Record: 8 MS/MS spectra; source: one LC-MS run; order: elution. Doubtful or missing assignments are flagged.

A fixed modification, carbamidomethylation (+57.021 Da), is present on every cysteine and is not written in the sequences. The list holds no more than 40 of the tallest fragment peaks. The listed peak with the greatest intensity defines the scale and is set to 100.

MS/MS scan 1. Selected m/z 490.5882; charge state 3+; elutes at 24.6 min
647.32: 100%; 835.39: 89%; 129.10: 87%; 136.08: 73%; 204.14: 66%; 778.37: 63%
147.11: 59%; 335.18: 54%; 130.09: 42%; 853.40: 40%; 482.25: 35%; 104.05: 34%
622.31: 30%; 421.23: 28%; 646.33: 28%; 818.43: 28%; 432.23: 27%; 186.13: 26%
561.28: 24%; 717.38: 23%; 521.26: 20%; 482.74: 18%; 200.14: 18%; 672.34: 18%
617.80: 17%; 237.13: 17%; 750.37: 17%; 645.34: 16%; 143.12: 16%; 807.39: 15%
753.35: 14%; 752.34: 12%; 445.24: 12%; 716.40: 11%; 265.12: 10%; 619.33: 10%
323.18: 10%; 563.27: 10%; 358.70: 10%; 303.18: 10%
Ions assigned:
104.05  imm. M
129.10  y1-H2O
130.09  y1-NH3
143.12  a2
147.11  y1
323.18  b6^2
358.70  b7^2
445.24  b4
521.26  y5
622.31  y6
645.34  b6
716.40  b7
753.35  y7
Ranked matches:
  GIHHVTAMTSSAEK picked at isotope +1 (probable, 90%)
Modified residues: none

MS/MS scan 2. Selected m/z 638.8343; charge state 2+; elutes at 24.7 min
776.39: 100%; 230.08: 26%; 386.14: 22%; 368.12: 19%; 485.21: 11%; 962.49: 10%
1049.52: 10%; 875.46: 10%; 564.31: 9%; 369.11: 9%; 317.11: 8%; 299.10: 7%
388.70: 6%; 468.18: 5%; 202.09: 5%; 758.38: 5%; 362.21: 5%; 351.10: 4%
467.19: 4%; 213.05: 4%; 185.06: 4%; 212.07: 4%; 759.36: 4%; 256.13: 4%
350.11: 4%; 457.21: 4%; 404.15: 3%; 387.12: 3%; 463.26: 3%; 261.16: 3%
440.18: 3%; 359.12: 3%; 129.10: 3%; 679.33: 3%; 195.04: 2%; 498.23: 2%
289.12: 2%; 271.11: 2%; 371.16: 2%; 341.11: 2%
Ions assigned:
759.36  b7
Ranked matches:
  KDEADLSAQTAK (possible, 50%)
  SNSIEENRSIK (unlikely, 5%)
The fragments do not clearly separate these candidates.

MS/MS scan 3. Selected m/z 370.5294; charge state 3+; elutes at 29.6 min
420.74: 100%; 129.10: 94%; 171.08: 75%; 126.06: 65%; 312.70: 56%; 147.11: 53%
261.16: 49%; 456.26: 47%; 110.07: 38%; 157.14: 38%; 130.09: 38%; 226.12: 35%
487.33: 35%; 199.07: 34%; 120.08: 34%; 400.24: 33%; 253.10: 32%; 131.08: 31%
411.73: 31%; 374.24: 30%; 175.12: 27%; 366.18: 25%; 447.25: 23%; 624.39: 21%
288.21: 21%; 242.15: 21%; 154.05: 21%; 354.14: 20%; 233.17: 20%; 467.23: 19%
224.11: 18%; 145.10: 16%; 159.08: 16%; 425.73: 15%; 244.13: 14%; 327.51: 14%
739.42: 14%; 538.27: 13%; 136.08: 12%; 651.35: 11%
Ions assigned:
110.07  imm. H
129.10  y1-H2O
130.09  y1-NH3
131.08  y2^2
147.11  y1
171.08  a2
199.07  b2
244.13  y2-NH3
253.10  internal DH
261.16  y2
312.70  y5^2
327.51  y9^3
354.14  internal TDH
366.18  internal DHL
374.24  y3
411.73  y7-H2O^2
420.74  y7^2
447.25  y8-H2O^2
456.26  y8^2
467.23  internal TDHL
487.33  y4
624.39  y5
739.42  y6
Ranked matches:
  ES[-18.0106]ATDHLINK (unlikely, 35%)
  ESAT[-18.0106]DHLINK (unlikely, 30%)
  E[-18.0106]SATDHLINK (unlikely, 20%)
The doubt is over which residue is modified.
Species: Carnobacterium divergens

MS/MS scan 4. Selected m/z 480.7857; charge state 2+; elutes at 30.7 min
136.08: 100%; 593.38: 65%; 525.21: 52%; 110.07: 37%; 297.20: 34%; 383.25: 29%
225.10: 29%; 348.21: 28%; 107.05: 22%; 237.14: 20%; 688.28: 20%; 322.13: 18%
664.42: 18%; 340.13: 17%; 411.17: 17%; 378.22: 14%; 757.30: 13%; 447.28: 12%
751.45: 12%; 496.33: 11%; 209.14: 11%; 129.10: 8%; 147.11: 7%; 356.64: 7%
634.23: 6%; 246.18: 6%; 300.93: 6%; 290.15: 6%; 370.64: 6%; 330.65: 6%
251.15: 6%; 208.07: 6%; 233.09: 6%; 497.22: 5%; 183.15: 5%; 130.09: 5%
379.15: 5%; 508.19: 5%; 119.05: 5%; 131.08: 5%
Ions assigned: no ion series assigned
Ranked matches: not identified

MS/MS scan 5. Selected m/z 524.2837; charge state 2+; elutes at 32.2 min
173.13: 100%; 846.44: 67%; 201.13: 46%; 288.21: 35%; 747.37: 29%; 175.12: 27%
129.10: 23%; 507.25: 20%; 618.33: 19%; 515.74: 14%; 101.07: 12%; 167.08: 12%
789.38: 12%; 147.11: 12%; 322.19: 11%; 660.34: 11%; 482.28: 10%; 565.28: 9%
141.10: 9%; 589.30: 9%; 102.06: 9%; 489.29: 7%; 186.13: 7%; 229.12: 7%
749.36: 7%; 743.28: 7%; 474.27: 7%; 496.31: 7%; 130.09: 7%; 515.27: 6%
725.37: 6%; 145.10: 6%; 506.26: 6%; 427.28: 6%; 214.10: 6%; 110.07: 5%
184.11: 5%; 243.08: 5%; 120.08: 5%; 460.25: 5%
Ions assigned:
102.06  imm. E
173.13  a2
175.12  y1
201.13  b2
229.12  internal VE
489.29  y4
515.27  precursor-NH3^2
618.33  y5
747.37  y6
846.44  y7
Ranked matches:
  TVVEENLSR picked at isotope +1 (confident, 99%)
Modified residues: none
Species: Carnobacterium divergens

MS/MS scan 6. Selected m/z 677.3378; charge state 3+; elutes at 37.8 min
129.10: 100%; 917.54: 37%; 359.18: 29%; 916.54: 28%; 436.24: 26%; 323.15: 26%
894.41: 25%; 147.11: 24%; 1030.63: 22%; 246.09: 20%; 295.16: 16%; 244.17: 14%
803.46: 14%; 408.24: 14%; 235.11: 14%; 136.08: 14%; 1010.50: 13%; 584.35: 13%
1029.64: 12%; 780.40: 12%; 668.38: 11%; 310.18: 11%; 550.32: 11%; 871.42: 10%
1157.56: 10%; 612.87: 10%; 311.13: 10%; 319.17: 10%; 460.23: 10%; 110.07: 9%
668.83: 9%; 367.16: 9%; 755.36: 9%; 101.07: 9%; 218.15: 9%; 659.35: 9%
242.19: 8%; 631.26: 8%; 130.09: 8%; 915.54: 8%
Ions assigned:
101.07  imm. Q
110.07  imm. H
129.10  y1-H2O
130.09  y1-NH3
136.08  imm. Y
147.11  y1
242.19  b2
295.16  b5-H2O^2
310.18  y2
755.36  y13^2
894.41  y15^2
1010.50  y9
1157.56  y10
Ranked matches:
  IKYDSHQFSSDNSPLYK picked at isotope +1 (probable, 90%)
Modified residues: none
Species: Carnobacterium divergens

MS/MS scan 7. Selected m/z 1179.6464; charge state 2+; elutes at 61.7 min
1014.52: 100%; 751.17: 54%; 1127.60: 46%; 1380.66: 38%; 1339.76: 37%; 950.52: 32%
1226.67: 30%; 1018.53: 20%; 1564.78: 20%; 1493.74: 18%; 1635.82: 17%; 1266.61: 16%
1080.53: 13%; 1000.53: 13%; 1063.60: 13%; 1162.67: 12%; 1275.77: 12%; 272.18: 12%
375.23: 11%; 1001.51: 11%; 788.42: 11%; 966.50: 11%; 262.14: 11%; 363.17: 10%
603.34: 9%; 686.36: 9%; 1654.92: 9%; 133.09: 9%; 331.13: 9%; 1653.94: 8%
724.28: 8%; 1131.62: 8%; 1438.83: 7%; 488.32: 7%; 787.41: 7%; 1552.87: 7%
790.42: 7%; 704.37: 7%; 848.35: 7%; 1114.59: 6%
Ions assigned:
272.18  y2
363.17  internal SFQ
603.34  y5
686.36  b6-H2O
704.37  b6
787.41  b7-H2O
788.42  y7
950.52  y9-CH4SO
1000.53  b9-H2O
1001.51  b9-NH3
1014.52  y9
1018.53  b9
1063.60  y10-CH4SO
1114.59  b10-NH3
1127.60  y10
1131.62  b10
1162.67  y11-CH4SO
1226.67  y11
1339.76  y12
1438.83  y13
1552.87  y14
Ranked matches:
  EVSFQLTNVIVLPEGQAM[+15.9949]LPR picked at isotope +1 (confident, 99%)
Modified residues: oxidation on M18
Species: Carnobacterium divergens

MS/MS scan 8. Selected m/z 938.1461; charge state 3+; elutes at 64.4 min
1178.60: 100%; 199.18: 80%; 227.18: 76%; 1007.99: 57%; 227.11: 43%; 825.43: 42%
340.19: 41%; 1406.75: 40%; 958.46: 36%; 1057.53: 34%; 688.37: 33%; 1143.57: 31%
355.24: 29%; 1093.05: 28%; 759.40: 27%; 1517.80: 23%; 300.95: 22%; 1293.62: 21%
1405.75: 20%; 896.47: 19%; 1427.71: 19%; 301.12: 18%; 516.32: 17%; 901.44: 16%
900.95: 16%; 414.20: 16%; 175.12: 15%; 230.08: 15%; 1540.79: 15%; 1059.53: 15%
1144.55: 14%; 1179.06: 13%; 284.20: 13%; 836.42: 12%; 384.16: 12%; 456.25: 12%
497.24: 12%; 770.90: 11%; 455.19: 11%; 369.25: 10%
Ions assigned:
175.12  y1
199.18  a2
227.18  b2
230.08  internal ND
301.12  internal NDA
414.20  internal INDA
456.25  b4
516.32  y4
688.37  y6
770.90  y14^2
825.43  y7
836.42  y15^2
896.47  y8
900.95  y16^2
958.46  y17^2
1007.99  y18^2
1057.53  y19^2
1059.53  y9
1093.05  y20^2
1143.57  y21^2
1293.62  y24^2
1427.71  y13
1540.79  y14
Ranked matches:
  IINDATAVVDEMLD[-18.0106]GLTYAHGDLVER (possible, 45%)
  IINDATAVVDEMLDGLT[-18.0106]YAHGDLVER (possible, 45%)
The doubt is over which residue is modified.
Species: Carnobacterium divergens

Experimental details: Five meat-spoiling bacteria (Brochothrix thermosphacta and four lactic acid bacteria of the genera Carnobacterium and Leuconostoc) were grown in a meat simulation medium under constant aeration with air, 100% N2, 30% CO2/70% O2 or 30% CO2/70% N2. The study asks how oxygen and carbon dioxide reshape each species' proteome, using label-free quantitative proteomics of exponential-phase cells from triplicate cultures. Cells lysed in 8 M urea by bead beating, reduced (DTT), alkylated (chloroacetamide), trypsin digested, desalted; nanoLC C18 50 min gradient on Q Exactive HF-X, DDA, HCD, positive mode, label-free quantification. Conditions of this sample: material: bacterial cells; medium: meat simulation medium; time: exponential growth phase. Protease: trypsin. These are HCD spectra acquired on Q Exactive HF-X.